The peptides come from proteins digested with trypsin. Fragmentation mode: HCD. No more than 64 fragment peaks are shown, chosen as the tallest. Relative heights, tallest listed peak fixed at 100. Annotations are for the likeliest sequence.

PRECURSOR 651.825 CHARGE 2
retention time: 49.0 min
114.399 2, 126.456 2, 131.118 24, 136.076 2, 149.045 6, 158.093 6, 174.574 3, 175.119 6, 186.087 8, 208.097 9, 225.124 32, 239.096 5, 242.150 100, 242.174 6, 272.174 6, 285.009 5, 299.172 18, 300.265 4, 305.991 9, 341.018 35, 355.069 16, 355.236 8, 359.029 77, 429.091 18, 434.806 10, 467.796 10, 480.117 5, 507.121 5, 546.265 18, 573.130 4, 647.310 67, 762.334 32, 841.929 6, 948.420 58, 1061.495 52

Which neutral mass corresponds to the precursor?
It is 1301.635 Da, since (m/z − 1.00728) × 2 gives that value.

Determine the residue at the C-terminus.
Arginine, R.

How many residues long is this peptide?
Peptide length = 11 residues.

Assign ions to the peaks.
y1 +R = 175.119 | y5 = 546.265 | y6 +T = 647.310 | y7 +D = 762.334 | y8 +W = 948.420 | y9 +I = 1061.495 | b2 +LQ = 242.150 | b3 +I = 355.236 | y1-NH3 = 158.093 | b2-NH3 = 225.124 | GQ internal = 186.087

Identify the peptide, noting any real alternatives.
LQIWDTGGQER, probability 99%

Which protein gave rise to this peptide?
Ras-related protein Rab-7b (RAB7B, Q96AH8), residues 59 to 69.